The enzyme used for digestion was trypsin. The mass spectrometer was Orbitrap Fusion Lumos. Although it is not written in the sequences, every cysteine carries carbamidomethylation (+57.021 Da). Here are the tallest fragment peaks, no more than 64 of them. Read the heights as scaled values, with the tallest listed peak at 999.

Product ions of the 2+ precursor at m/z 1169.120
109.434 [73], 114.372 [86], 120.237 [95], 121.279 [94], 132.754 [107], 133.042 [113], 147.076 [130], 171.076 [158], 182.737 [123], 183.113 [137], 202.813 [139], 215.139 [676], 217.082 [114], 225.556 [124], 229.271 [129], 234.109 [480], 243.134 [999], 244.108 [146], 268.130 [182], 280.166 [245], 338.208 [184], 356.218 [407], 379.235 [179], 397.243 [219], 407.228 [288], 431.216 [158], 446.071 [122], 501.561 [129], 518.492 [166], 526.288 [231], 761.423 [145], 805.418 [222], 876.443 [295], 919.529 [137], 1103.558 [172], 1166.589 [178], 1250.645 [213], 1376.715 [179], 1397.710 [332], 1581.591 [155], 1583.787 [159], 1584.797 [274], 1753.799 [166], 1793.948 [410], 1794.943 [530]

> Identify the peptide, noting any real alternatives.
ELISTPISVFFNIDKTNIASQ - almost certain

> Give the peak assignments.
147.076 = y1, 234.109 = y2, 761.423 = y7, 876.443 = y8, 1103.558 = y10, 1250.645 = y11, 1397.710 = y12, 1583.787 = y14, 1793.948 = y16, 243.134 = b2, 356.218 = b3, 217.082 = y2-NH3, 338.208 = b3-H2O, 526.288 = b5-H2O, 215.139 = a2, 397.243 = int. PISV, 1584.797 = y14 iso1, 1794.943 = y16 iso1

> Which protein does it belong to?
Major outer membrane protein OmpA (PI172_0587, A0AAD1F6L6), residues 286 to 306; it is shared, with other genes numbering 12.

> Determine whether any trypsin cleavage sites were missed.
Missed cleavages: 1; C-terminal to K15.

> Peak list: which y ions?
y1, y2, y7, y8, y10, y11, y12, y14 and y16.

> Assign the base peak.
The ion b2 gives the peak at m/z 243.134; it corresponds to the first 2 residues (EL), charge 1+.